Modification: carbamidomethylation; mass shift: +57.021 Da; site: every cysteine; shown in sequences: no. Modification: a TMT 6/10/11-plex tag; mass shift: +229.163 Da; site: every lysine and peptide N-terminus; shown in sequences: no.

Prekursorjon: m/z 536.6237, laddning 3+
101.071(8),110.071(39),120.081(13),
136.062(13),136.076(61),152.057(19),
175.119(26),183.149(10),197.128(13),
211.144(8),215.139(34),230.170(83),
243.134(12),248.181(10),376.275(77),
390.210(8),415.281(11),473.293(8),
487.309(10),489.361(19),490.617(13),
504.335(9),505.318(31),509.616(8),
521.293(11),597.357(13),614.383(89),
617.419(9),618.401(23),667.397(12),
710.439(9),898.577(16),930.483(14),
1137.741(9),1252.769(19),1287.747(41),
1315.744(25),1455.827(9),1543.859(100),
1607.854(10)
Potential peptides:
* RLDLMM[+15.9949]NVNTR: 55%
* RLDLM[+15.9949]MNVNTR: 35%
Measured neutral mass: 1606.849 Da
Fragment ions, assuming the first: 614.383 = b3, 230.170 = intact tag, 175.119 = y1, 930.483 = y8-CH4SO, 597.357 = b3-NH3, 1607.854 = precursor, 710.439 = b4-NH3, 390.210 = y3

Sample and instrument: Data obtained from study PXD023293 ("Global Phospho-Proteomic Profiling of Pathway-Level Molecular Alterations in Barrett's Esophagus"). The sample was sourced from Homo sapiens. Experimental condition: material: esophageal biopsy; multiplexed: Barrett's esophagus, paired adjacent normal and non-Barrett's control biopsies. Peptides were generated by digestion with trypsin. Instrument of acquisition: Q Exactive HF-X. Fragment m/z values are singly charged equivalents where a charge could be assigned, and as recorded otherwise.